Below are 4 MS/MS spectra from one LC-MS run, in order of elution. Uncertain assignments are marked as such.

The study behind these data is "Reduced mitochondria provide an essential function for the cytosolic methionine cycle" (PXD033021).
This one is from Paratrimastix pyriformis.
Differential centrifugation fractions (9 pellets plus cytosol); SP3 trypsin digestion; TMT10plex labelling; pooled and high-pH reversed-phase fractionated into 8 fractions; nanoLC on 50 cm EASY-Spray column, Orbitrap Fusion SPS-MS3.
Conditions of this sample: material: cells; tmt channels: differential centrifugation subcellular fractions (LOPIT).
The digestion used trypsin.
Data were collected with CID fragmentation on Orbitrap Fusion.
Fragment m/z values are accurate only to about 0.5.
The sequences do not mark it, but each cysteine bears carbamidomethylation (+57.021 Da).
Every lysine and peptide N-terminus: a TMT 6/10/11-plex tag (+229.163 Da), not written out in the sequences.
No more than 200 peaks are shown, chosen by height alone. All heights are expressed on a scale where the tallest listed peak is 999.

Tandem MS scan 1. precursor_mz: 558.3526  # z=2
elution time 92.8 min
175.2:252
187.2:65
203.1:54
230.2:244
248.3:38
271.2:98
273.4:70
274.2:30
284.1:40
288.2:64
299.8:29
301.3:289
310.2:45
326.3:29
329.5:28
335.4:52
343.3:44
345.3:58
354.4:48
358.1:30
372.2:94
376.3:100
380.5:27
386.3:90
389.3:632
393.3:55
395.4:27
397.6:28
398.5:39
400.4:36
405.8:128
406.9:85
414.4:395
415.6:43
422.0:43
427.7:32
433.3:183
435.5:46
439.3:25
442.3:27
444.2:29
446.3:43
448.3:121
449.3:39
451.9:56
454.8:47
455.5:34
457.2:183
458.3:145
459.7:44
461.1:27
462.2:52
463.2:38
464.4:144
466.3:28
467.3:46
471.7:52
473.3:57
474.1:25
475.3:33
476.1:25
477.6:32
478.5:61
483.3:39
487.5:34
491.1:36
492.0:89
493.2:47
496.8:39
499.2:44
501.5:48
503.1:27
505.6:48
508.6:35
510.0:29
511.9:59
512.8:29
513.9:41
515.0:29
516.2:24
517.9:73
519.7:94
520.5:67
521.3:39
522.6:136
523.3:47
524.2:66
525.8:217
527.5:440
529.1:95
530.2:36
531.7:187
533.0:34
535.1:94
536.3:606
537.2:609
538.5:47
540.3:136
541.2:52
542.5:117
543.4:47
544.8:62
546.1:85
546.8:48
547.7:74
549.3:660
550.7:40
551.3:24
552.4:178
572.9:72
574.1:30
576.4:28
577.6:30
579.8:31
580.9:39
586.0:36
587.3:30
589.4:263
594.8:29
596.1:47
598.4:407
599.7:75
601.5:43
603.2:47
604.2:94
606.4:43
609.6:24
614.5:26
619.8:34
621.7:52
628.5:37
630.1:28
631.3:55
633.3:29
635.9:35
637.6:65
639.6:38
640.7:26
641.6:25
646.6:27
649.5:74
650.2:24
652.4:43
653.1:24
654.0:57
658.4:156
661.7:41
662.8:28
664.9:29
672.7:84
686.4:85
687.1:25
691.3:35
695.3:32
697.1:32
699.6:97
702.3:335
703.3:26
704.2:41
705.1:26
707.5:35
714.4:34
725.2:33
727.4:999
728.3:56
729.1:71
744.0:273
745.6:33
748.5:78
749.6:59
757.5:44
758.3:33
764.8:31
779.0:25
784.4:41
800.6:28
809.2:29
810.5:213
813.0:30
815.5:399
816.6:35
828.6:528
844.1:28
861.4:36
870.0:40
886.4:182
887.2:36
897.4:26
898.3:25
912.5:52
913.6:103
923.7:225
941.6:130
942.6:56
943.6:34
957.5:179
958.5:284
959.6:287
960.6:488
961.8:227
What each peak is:
175.2 y1 +R
288.2 y2 +L
389.3 y3 +T
589.4 y5 +AE
702.3 y6 +L
815.5 y7 +L
301.3 b1 +A
414.4 b2 +L
527.5 b3 +L
598.4 b4 +A
727.4 b5 +E
828.6 b6 +T
941.6 b7 +L
271.2 y2-NH3
923.7 b7-H2O
386.3 a2
699.6 a5
549.3 parent-H2O 2+
415.6 b2 isotope
703.3 y6 isotope
728.3 b5 isotope
816.6 y7 isotope
942.6 b7 isotope
Best candidate: ALLAETLR (confidence 0.98)
Precursor mass error: -0.6 ppm; Matched intensity: 35%

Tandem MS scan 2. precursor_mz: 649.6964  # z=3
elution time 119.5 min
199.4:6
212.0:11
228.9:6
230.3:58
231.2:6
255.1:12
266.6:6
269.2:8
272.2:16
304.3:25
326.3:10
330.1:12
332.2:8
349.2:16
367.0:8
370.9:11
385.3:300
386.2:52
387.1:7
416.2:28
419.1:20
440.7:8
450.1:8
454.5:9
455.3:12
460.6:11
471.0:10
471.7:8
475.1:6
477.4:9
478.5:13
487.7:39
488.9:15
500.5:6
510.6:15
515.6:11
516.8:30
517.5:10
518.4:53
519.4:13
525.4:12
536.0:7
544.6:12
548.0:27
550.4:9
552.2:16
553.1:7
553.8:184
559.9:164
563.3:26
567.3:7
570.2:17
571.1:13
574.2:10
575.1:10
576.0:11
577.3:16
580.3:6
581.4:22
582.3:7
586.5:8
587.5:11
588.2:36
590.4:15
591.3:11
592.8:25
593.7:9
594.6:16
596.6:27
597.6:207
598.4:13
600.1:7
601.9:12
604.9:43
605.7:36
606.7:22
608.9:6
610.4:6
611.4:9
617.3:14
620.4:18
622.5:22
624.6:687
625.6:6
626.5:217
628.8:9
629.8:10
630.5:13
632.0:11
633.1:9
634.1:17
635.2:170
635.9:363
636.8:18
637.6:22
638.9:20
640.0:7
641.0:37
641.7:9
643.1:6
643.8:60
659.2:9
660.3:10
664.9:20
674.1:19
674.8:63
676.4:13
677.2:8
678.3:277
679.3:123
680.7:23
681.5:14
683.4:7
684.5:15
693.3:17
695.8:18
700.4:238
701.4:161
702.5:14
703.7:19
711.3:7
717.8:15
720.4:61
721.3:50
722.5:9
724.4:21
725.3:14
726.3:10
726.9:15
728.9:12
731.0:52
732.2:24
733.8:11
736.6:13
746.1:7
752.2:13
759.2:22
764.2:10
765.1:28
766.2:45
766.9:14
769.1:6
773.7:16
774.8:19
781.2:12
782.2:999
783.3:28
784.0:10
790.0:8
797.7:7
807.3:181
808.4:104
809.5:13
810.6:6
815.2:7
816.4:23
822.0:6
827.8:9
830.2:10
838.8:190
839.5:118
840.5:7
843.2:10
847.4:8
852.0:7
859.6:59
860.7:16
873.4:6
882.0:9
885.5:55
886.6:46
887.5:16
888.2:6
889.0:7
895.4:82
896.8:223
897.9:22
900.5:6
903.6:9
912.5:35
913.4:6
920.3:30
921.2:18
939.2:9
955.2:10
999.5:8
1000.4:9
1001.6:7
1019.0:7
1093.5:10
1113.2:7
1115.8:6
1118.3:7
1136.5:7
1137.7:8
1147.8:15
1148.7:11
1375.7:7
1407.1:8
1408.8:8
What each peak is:
385.3 y3 +LPR
700.4 y6 +LSD
912.5 y8 +PD
635.9 y9 2+ +K
416.2 b1 +W
563.3 b2 +F
678.3 b3 +D
518.4 b4 2+ +K
624.6 b6 2+ +PD
724.4 b8 2+ +LS
782.2 b9 2+ +D
838.8 b10 2+ +L
895.4 y8-NH3
626.5 y9-H2O 2+
643.8 parent-H2O 3+
386.2 y3 isotope
679.3 b3 isotope
913.4 y8 isotope
Best candidate: WFDKPDLSDLPR (confidence 0.95)
Precursor mass error: +0.3 ppm; Matched intensity: 48%

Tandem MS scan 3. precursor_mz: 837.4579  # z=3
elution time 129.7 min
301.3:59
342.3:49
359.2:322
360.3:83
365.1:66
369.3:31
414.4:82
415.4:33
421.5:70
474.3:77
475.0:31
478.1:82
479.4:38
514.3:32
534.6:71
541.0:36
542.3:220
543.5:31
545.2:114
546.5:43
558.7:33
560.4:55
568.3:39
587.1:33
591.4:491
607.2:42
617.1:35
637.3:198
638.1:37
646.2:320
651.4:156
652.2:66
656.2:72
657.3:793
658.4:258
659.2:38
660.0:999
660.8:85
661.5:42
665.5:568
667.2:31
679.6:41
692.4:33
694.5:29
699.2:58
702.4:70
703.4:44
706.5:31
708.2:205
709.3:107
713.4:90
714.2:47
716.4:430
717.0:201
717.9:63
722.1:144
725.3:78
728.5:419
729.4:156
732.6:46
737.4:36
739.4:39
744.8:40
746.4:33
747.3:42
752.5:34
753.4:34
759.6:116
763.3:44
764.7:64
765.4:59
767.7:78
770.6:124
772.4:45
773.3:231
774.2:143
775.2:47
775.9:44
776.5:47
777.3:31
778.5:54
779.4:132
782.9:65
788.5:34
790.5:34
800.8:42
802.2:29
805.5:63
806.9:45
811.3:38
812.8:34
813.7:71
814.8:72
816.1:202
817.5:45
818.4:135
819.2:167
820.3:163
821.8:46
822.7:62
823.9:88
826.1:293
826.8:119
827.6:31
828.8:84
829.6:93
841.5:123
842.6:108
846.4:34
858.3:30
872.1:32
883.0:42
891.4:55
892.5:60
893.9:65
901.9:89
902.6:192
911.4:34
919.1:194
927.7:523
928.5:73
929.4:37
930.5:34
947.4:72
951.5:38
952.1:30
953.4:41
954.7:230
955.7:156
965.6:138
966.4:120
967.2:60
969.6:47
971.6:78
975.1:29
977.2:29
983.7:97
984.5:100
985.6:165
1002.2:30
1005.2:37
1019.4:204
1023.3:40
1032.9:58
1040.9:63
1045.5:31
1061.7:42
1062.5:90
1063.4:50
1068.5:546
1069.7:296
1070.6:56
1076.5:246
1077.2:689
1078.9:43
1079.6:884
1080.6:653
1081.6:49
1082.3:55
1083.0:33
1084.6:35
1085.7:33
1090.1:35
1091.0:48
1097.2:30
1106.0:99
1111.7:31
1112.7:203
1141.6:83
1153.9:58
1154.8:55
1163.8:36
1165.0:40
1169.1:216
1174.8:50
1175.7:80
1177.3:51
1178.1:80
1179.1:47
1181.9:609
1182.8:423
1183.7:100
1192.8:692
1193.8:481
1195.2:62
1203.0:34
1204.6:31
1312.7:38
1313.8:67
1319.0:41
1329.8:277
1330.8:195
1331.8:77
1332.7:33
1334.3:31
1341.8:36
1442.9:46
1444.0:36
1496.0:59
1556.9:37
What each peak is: -
Best candidate: unassigned

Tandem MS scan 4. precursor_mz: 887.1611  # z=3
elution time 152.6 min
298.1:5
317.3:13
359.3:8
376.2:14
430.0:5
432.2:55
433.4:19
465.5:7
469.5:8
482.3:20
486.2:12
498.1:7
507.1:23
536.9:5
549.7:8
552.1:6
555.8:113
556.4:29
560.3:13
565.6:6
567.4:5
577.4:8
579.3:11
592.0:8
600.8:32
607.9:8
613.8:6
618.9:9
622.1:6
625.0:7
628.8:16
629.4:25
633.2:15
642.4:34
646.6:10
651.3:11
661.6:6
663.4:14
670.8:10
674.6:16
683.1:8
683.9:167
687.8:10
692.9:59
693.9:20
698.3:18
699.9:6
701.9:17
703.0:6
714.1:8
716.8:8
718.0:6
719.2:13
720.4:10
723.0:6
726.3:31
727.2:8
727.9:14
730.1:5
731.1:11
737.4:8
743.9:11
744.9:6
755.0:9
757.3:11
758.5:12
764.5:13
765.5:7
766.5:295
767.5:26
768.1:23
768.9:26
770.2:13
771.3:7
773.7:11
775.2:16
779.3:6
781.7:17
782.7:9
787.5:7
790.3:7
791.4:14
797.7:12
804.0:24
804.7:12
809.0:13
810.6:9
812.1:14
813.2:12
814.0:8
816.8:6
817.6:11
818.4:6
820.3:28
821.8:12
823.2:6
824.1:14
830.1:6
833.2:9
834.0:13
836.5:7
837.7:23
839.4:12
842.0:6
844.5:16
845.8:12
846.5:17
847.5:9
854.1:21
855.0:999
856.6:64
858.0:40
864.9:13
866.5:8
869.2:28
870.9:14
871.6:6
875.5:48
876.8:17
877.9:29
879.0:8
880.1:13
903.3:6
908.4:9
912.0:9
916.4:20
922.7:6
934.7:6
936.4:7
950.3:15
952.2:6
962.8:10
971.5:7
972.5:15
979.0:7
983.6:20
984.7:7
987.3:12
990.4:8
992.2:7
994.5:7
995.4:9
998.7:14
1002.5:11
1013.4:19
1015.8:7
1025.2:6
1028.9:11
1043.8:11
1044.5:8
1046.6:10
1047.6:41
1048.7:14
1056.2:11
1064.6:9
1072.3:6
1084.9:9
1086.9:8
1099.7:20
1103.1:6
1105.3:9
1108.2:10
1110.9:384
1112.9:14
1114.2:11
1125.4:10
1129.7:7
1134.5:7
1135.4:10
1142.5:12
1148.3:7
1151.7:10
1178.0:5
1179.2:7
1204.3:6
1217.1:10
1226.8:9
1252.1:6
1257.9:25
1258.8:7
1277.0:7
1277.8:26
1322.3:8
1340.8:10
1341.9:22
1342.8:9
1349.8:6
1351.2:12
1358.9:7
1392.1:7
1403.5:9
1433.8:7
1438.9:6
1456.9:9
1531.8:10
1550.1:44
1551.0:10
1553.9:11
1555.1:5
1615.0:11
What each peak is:
1110.9 y11
555.8 y11 2+
1257.9 y12 +F
629.4 y12 2+
1099.7 b8
1550.1 b12
1341.9 y13-NH3
766.5 b12-H2O 2+
1258.8 y12 isotope
1342.8 y13-NH3 isotope
1551.0 b12 isotope
Best candidate: FSLPLALQTTTFPPPGVTTQSAR (confidence 0.90)
Precursor mass error: +1.2 ppm; Matched intensity: 21%